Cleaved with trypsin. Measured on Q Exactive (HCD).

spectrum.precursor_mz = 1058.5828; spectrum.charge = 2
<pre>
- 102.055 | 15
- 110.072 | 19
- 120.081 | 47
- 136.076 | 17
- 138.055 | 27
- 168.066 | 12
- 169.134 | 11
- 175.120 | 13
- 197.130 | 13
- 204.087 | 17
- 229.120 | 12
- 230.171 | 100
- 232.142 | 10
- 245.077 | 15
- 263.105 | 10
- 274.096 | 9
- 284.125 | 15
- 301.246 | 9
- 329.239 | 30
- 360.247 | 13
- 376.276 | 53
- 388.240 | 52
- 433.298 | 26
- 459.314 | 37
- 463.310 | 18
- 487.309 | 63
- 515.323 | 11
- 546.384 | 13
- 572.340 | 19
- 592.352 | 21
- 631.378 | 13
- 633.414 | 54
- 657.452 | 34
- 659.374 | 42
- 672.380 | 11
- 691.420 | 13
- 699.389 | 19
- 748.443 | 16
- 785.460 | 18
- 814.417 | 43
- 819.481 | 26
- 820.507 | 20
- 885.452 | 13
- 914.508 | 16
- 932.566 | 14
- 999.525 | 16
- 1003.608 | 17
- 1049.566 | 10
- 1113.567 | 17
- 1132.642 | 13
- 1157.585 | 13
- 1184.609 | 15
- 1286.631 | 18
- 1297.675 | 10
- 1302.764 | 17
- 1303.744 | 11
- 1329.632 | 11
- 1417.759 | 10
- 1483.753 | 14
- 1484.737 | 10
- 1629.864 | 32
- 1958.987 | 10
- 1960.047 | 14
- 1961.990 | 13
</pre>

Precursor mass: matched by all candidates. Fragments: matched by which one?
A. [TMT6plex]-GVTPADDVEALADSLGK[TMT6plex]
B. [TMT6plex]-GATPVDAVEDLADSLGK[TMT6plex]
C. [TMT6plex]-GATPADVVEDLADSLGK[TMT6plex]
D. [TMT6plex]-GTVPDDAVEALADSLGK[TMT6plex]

[TMT6plex]-GTVPDDAVEALADSLGK[TMT6plex], listed as D.

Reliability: 0.99
Fragment assignments: 230.171 tag ion, 487.309 b3, 633.414 y4, 376.276 y1, 388.240 b2, 814.417 b6, 459.314 a3, 1629.864 y14, 433.298 y2, 819.481 y6, 699.389 b5, 1003.608 y8, 1302.764 y11, 1113.567 b9, 748.443 y5, 1184.609 b10, 102.055 immonium E, 1483.753 b13, 932.566 y7, 546.384 y3, 360.247 a2, 197.130 int VP, 885.452 b7, 1132.642 y9, 229.120 int VE, 169.134 int VP-CO, 1297.675 b11